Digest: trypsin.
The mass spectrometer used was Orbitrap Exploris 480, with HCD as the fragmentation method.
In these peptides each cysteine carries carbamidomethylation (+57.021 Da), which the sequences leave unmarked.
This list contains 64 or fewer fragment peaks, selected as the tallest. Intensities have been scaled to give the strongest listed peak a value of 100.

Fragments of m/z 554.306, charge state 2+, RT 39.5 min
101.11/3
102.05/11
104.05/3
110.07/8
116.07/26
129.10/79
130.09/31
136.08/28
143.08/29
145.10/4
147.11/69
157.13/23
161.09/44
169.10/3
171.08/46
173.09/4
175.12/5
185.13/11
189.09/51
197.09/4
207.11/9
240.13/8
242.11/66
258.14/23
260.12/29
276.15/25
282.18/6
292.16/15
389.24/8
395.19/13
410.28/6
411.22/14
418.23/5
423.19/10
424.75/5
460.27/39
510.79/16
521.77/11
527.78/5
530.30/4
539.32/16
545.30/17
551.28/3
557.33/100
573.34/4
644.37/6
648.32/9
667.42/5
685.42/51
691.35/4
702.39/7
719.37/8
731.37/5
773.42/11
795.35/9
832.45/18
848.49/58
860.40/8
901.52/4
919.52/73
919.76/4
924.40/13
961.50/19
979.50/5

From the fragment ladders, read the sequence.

The precursor ion (m/z 554.306, charge 2+) has a neutral mass of 1106.597 Da.

y ladder, starting at 19.018 for water plus a proton, read from the C-terminus:
y1 147.11: +128.09 = K
y2 276.15: +129.04 = E
y3 389.24: +113.09 = L/I
y5 557.33: +168.09 = a gap (could be A + P, in either order)
y6 685.42: +128.09 = K
y7 848.49: +163.07 = Y
y8 919.52: +71.03 = A
Subtract the last y ion from the whole peptide (MH+): 188.08 = a gap (could be S + T, in either order)

Start at 1.007 (a proton) and follow the b series from the N-terminus:
b2 189.09: +188.08 = a gap (could be S + T, in either order)
b3 260.12: +71.03 = A
b4 423.19: +163.07 = Y
b5 551.28: +128.09 = K
b7 719.37: +168.09 = a gap (could be A + P, in either order)
b8 832.45: +113.08 = L/I
b9 961.50: +129.05 = E
Subtracting water and the last b ion from MH+: 128.09 = K

So far the sequence reads <188.08>AYK<168.09>LEK, with masses in place of the unread parts. L stands for leucine or isoleucine, which have the same mass.

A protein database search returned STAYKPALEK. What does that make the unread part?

The gap of 188.08 is ST, calculated 188.080.
The gap of 168.09 is PA, calculated 168.090.
Total: 1106.597 Da calculated, 1106.597 Da from the precursor.

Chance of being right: 0.99
Fragment assignments: {"Imm-K": 101.11, "Imm-E": 102.05, "y(1)-H2O": 129.10, "y(1)-NH3": 130.09, "Imm-Y": 136.08, "internal TA-CO": 145.10, "y(1)": 147.11, "internal AL-CO": 157.13, "a(2)": 161.09, "internal PA": 169.10, "b(2)-H2O": 171.08, "internal TA": 173.09, "internal AL": 185.13, "b(2)": 189.09, "b(3)-H2O": 242.11, "y(2)-H2O": 258.14, "b(3)": 260.12, "y(2)": 276.15, "internal PAL": 282.18, "internal YK": 292.16, "y(3)": 389.24, "a(4)": 395.19, "internal KPAL": 410.28, "internal PALE": 411.22, "b(4)": 423.19, "y(7)²⁺": 424.75, "y(8)²⁺": 460.27, "y(9)²⁺": 510.79, "y(5)-H2O": 539.32, "precursor-H2O²⁺": 545.30, "b(5)": 551.28, "y(5)": 557.33, "y(6)-H2O": 667.42, "y(6)": 685.42, "b(7)": 719.37, "b(8)": 832.45, "y(7)": 848.49, "y(8)-H2O": 901.52, "y(8)": 919.52, "b(9)": 961.50}